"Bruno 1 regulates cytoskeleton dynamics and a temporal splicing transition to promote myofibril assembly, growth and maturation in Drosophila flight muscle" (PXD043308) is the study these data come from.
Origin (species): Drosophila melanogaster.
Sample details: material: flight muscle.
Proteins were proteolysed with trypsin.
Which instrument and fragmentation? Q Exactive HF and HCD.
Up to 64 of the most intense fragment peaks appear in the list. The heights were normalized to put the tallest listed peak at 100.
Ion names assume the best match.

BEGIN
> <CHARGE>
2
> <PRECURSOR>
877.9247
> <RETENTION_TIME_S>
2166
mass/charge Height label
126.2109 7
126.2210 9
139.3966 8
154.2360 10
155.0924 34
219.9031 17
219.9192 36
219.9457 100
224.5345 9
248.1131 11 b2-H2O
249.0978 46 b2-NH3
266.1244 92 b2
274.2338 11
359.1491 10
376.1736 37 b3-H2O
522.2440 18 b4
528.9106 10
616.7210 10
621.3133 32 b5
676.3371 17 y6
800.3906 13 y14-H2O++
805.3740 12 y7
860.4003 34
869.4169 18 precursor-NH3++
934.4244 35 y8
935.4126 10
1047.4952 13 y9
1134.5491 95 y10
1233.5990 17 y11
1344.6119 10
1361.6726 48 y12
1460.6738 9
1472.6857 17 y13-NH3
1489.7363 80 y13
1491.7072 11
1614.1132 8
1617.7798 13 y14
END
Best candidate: HQQQVSLEEAQNTSR
How sure: 0.99
Alternative assignments: none
Modified residues: none | Matched intensity: 63% | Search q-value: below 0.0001 | Protein's organism: Drosophila melanogaster | Measured neutral mass: 1753.835 Da